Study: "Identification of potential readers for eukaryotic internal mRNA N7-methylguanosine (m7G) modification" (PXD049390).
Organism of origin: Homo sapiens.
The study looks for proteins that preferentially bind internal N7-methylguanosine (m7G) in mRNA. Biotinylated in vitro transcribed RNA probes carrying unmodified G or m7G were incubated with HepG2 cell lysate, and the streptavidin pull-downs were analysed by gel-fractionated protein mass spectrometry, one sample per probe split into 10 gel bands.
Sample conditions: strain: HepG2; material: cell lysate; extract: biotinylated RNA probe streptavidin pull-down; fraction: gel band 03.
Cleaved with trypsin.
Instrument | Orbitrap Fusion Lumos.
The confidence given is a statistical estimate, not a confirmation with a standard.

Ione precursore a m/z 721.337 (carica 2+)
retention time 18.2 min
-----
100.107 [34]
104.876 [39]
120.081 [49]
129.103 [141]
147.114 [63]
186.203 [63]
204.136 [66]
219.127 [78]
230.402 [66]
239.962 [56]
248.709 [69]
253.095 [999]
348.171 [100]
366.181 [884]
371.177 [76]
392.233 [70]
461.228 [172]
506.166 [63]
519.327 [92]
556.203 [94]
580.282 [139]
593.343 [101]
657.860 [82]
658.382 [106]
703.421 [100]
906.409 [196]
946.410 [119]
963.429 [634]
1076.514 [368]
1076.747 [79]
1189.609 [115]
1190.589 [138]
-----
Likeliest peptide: DHLIGPNDNDFGK
Estimated probability: 99%
Mods: none | Elemental formula: C62H92N18O22 | Measured neutral mass: 1440.659 Da | Residues whose order the peaks leave open: D1-H2, P6-D8, N9-F11
Assigned peaks: [(147.11, "y1 +K"), (204.14, "y2 +G"), (580.28, "y5 +NDF"), (906.41, "y8 +PND"), (963.43, "y9 +G"), (1076.51, "y10 +I"), (1189.61, "y11 +L"), (253.10, "b2 +DH"), (366.18, "b3 +L"), (129.10, "y1-H2O"), (946.41, "y9-NH3"), (348.17, "b3-H2O"), (556.20, "int. PNDND"), (120.08, "imm. F")]